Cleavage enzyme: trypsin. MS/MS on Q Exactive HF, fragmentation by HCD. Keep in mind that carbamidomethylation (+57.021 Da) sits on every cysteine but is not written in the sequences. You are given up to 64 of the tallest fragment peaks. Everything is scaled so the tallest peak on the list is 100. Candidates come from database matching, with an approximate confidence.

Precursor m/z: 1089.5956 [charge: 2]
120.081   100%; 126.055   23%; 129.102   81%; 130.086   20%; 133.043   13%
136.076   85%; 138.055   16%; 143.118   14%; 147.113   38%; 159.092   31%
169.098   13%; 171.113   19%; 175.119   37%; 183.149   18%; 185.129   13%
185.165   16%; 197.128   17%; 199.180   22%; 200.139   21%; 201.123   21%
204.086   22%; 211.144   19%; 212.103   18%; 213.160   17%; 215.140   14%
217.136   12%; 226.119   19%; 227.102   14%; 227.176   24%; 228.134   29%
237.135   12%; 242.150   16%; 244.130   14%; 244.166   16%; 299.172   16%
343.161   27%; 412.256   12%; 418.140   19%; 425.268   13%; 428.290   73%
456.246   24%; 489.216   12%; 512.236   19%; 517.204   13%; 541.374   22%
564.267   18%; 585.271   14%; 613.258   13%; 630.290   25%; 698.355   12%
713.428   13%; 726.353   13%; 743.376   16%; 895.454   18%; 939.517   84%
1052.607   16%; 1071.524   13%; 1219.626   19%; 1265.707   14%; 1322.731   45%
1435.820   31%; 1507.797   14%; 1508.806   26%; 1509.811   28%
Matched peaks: y9 939.517; y1-H2O 129.102; y4 428.290; y14 1322.731; y1 147.113; y15 1435.820; IGG internal 228.134; b6 630.290; y5 541.374; y1-NH3 130.086; b4 418.140; PEGDI internal 512.236; b9-H2O 895.454; y10 1052.607; b7 743.376; y13 1265.707; b5 517.204; b6-NH3 613.258; y7 713.428; b7-NH3 726.353; a5 489.216
Putative IDs: {"GMNDVLIIGGGVIPEGDIPALK": "confident"}
Modifications: none
Elemental formula: C97H164N24O30S
Precursor error: +0.0 ppm
Bond coverage: 12 of 21
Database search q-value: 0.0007
Neutral mass: 2177.177 Da
Residues the ladder does not order: G1-D4, G10-V12, P14-E15, G16-D17, P19-L21